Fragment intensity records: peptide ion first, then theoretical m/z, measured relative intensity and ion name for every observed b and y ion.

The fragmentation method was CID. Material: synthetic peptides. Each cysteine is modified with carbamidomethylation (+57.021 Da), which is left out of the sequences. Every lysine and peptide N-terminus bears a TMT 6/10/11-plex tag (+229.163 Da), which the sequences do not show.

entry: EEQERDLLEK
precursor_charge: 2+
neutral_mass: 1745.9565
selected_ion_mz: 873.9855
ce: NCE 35
moz: [359.213, 376.276, 488.255, 501.811, 505.318, 508.746, 566.332, 616.314, 618.402, 621.830, 630.361, 686.351, 694.883, 731.486, 745.357, 846.513, 901.458, 1002.615, 1016.485, 1129.569, 1131.657, 1242.653, 1259.716, 1371.695, 1388.758]
relInt: [1200, 5497, 1100, 700, 1600, 500, 100, 800, 1800, 1500, 3300, 3200, 6098, 9999, 3401, 3899, 1600, 3401, 8998, 1000, 600, 2199, 1100, 4499, 1000]
assignment: ["b1", "y1", "b2", "y6^2", "y2", "b6^2", "y7^2", "b3", "y3", "b8^2", "y8^2", "b9^2", "y9^2", "y4", "b4", "y5", "b5", "y6", "b6", "b7", "y7", "b8", "y8", "b9", "y9"]

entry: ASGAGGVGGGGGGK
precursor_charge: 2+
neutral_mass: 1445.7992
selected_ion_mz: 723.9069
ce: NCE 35
moz: [301.207, 359.706, 376.276, 388.239, 409.240, 433.297, 437.751, 445.261, 466.262, 490.319, 516.298, 530.291, 547.340, 573.319, 604.362, 630.341, 661.383, 718.405, 729.409, 786.431, 817.473, 843.452, 874.494, 900.474, 931.516, 957.495, 1002.553, 1014.517, 1059.574, 1071.538, 1146.606]
relInt: [3100, 1100, 3899, 1600, 200, 700, 1000, 2199, 400, 2500, 3899, 300, 1899, 2099, 4699, 9999, 6298, 8700, 2600, 2199, 3100, 3100, 2900, 1800, 8197, 1500, 3200, 2900, 5297, 3200, 4899]
assignment: ["b1", "y7^2", "y1", "b2", "y8^2", "y2", "y9^2", "b3", "y10^2", "y3", "b4", "y12^2", "y4", "b5", "y5", "b6", "y6", "y7", "b7", "b8", "y8", "b9", "y9", "b10", "y10", "b11", "y11", "b12", "y12", "b13", "y13"]

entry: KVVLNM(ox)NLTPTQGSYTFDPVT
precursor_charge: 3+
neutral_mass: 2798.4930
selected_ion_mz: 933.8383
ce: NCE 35
moz: [316.187, 431.214, 449.828, 506.850, 578.282, 580.367, 587.428, 637.389, 679.330, 693.931, 744.455, 785.565, 792.981, 842.393, 843.505, 898.649, 907.534, 979.561, 986.447, 1061.093, 1111.616, 1114.505, 1185.151, 1242.664, 1312.606, 1413.653, 1487.902]
relInt: [600, 600, 200, 200, 200, 400, 100, 500, 700, 3200, 9999, 400, 100, 800, 800, 4199, 2300, 1300, 500, 3100, 1300, 200, 5898, 9999, 1899, 600, 100]
assignment: ["y3", "y4", "b4^2", "b5^2", "y5", "b6^2", "b1", "b7^2", "y6", "b8^2", "b9^2", "b3", "b10^2", "y7", "b11^2", "b4", "b12^2", "b14^2", "y9", "b15^2", "b16^2", "y10", "b17^2", "b18^2", "y12", "y13", "b9"]

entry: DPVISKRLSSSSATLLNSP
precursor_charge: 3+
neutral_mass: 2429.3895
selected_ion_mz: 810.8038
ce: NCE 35
moz: [345.197, 727.958, 858.506, 894.025, 944.549, 945.547, 1001.091, 1043.607, 1057.633, 1114.654, 1158.170]
relInt: [2592, 370, 370, 1111, 4073, 741, 5185, 6668, 9999, 8516, 2963]
assignment: ["b1", "b9^2", "b12^2", "b13^2", "b14^2", "y16^2", "b15^2", "y18^2", "b16^2", "b17^2", "b18^2"]

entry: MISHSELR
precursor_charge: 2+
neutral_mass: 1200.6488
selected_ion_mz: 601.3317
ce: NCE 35
moz: [175.119, 288.203, 349.696, 361.211, 393.212, 417.246, 457.734, 474.295, 504.278, 514.276, 561.327, 641.337, 698.386, 728.369, 785.418, 841.453, 914.460, 1027.544]
relInt: [800, 9799, 900, 3601, 1700, 200, 5000, 2700, 900, 2700, 2700, 1200, 2099, 3899, 1600, 4099, 9999, 2400]
assignment: ["y1", "y2", "b4^2", "b1", "b5^2", "y3", "b6^2", "b2", "y4", "b7^2", "b3", "y5", "b4", "y6", "b5", "y7", "b6", "b7"]